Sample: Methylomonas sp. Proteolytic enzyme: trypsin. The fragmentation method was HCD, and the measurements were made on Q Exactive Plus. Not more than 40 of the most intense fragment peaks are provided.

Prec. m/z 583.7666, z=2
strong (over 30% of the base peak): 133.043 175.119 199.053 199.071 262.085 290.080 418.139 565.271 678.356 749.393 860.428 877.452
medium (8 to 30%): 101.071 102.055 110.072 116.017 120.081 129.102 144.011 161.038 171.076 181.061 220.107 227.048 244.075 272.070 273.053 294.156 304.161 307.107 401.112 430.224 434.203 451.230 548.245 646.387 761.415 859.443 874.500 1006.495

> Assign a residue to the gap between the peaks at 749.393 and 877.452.
Measured gap 128.059 versus residue mass 128.059: a match to glutamine (Q).

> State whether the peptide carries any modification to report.
Yes. To report: carbamidomethylation on C1.

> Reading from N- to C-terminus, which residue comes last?
R, that is, arginine.

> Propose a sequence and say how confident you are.
* C[+57.0215]EQALNFER [firm, 99%]

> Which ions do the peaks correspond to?
- y1 +R, 175.119
- y2 +E, 304.161
- y3 +F, 451.230
- y4 +N, 565.271
- y5 +L, 678.356
- y6 +A, 749.393
- y7 +Q, 877.452
- y8 +E, 1006.495
- b2 +C[+57.0215]E, 290.080
- b3 +Q, 418.139
- y3-17, 434.203
- y4-17, 548.245
- y7-18, 859.443
- y7-17, 860.428
- y7-18^2+, 430.224
- b2-18, 272.070
- b3-17, 401.112
- a1, 133.043
- a2, 262.085
- Q immonium, 101.071
- E immonium, 102.055
- F immonium, 120.081

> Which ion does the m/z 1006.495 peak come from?
At m/z 1006.495 the ion is y8, which denotes the last 8 residues (EQALNFER), charge 1+.

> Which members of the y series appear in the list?
y1, y2, y3, y4, y5, y6, y7 and y8.

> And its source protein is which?
AAA family ATPase (A1356_03200, A0AA91D7W5, Methylomonas koyamae), residues 11 to 19; number of other genes with the same peptide: 1.

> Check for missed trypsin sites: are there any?
No missed sites.